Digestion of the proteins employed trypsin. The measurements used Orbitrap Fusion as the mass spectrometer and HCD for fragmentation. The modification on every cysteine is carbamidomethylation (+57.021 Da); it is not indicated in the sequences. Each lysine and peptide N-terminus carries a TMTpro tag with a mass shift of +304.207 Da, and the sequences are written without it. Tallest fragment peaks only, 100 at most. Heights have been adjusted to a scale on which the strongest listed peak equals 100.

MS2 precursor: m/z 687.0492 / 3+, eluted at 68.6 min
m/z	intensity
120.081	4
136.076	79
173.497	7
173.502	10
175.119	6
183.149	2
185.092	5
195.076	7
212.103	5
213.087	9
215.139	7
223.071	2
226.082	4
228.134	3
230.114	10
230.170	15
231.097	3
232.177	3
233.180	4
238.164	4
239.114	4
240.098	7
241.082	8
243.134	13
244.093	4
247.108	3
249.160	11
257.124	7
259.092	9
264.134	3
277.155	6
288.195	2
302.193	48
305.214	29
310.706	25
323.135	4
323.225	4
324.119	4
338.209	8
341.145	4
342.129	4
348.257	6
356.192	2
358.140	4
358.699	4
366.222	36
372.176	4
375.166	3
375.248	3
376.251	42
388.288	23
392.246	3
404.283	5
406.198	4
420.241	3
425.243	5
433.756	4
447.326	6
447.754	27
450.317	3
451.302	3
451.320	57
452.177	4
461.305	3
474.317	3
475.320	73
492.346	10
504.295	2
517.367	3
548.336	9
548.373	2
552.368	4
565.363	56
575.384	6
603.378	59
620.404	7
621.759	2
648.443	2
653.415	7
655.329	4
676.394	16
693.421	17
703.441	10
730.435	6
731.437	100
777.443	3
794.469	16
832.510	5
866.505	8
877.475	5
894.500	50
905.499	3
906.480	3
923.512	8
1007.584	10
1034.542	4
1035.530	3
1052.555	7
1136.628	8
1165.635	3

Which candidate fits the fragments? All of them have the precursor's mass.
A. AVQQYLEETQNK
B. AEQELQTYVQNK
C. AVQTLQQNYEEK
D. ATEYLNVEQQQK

A, AVQQYLEETQNK. How many b and y ions match? 14 for A, 4 for B, 4 for C and 2 for D.

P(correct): 99%
Fragment annotation: y1 451.320, y2 565.363, y3 693.421, y4 794.469, y5 923.512, y6 1052.555, y7 1165.635, b1 376.251, b2 475.320, b3 603.378, b4 731.437, b5 894.500, b6 1007.584, b7 1136.628, y2-NH3 548.336, y3-NH3 676.394, y4-NH3 777.443, y5-H2O 905.499, y5-NH3 906.480, y6-H2O 1034.542, y6-NH3 1035.530, b5-NH3 877.475, a1 348.257, a2 447.326, a3 575.384, a4 703.441, a5 866.505, internal-TQ-H2O 212.103, internal-ET-H2O 213.087, internal-LE-CO 215.139, internal-VQ 228.134, internal-TQ 230.114, internal-ET 231.097, internal-EE-H2O 241.082, internal-LE 243.134, internal-YL-CO 249.160, internal-QQ 257.124, internal-EE 259.092, internal-YL 277.155, internal-VQQ 356.192, internal-LEE 372.176, internal-YLE 406.198, Y immonium 136.076, intact tag 305.214